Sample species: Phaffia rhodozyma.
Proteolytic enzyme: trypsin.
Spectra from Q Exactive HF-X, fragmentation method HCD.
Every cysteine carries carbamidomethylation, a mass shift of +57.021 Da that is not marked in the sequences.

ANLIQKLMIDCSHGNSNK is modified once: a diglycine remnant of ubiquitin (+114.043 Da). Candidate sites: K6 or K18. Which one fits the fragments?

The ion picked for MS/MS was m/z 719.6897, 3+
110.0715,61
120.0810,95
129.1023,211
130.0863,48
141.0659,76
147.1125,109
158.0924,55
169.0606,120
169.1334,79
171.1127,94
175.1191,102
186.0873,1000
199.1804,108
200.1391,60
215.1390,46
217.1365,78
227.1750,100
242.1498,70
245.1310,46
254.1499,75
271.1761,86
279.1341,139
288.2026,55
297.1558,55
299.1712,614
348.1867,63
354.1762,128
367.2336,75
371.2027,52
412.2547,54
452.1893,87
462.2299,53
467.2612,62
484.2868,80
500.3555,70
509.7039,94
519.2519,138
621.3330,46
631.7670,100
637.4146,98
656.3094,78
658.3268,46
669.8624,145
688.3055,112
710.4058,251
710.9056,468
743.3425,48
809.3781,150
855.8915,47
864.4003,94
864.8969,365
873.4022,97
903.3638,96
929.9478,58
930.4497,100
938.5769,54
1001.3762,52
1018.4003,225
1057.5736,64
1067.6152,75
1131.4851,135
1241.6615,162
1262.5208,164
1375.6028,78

The modification resides on K6; written in full, ANLIQK(gg)LMIDCSHGNSNK. A modification at K6 accounts for y5 at 519.2519, y9 at 1018.4003 and y11 at 1262.5208, whereas one at K18 does not.

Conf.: 0.99
Assigned peaks: 110.0715: immonium H | 129.1023: y1-H2O | 130.0863: y1-NH3 | 147.1125: y1 | 158.0924: a2 | 169.0606: b2-NH3 | 186.0873: b2 | 199.1804: internal LI-CO | 217.1365: internal LM-CO | 227.1750: internal LI | 242.1498: internal IQ | 245.1310: internal LM | 271.1761: a3 | 299.1712: b3 | 348.1867: y3 | 371.2027: internal QK(gg) | 412.2547: b4 | 452.1893: y8^2 | 462.2299: y4 | 484.2868: internal IQK(gg) | 509.7039: y9^2 | 519.2519: y5 | 631.7670: y11^2 | 656.3094: y6 | 688.3055: y12^2 | 743.3425: y7 | 809.3781: y13^2 | 864.4003: y14-H2O^2 | 864.8969: y14-NH3^2 | 873.4022: y14^2 | 903.3638: y8 | 929.9478: y15^2 | 930.4497: y15^2 13C | 1001.3762: y9-NH3 | 1018.4003: y9 | 1131.4851: y10 | 1262.5208: y11 | 1375.6028: y12